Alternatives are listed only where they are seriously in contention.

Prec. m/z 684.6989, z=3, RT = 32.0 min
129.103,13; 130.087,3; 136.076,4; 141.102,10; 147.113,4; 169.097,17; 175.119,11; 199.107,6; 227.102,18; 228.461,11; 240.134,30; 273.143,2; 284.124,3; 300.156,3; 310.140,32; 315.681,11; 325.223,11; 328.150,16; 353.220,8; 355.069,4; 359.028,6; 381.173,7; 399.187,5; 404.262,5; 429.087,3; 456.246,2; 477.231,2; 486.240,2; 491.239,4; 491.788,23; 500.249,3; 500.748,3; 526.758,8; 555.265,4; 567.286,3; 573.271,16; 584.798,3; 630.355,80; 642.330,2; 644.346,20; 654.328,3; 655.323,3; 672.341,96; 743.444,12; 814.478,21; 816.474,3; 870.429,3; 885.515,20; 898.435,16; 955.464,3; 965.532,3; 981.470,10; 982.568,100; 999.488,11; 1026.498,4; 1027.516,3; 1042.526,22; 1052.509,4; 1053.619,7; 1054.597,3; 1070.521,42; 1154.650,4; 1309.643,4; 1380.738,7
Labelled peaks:
y1 +R: 175.12
y3 +TK: 404.26
y5 +PE: 630.36
y5 2+: 315.68
y6 +I: 743.44
y7 +A: 814.48
y8 +A: 885.52
y9 +P: 982.57
y9 2+: 491.79
y11 +TA: 1154.65
y13 +PE: 1380.74
b4: 486.24
b5 +S: 573.27
b6 +V: 672.34
b8 +PE: 898.44
b9 +T: 999.49
b9 2+: 500.25
b10 +A: 1070.52
b13 +PAA: 1309.64
b13 2+: 655.32
y9-NH3: 965.53
b5-H2O: 555.27
b6-H2O: 654.33
b9-H2O: 981.47
b9-H2O 2+: 491.24
b10-H2O: 1052.51
b10-H2O 2+: 526.76
a6: 644.35
a10: 1042.53
internal AP-CO: 141.10
internal AP: 169.10
internal PE-CO: 199.11
internal PE: 227.10
internal APA: 240.13
internal PET-H2O: 310.14
internal PET: 328.15
internal PAAI: 353.22
internal PETA: 399.19
internal PETK: 456.25
b9 2+ 13C: 500.75
Peptide: RNTNSVPETAPAAIPETKR
Estimated probability: 0.99
Molecular formula: C86H146N28O30; Calculated monoisotopic mass: 2051.0760 Da; Mass error: -0.5 ppm; Share of listed intensity explained: 87%; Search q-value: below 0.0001; Source protein: Double-stranded RNA-specific adenosine deaminase (ADAR, P55265); Position in protein: 367-385; Taxon: Homo sapiens; Precursor neutral mass: 2051.075 Da

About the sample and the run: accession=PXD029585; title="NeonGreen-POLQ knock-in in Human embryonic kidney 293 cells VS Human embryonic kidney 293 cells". organism=Homo sapiens. Sample details: strain: HEK-293T; material: nuclear extract; extract: mNeonGreen-Trap immunoprecipitation. Cleavage enzyme: trypsin. Instrument used: Orbitrap Exploris 480. Fragmentation used: HCD.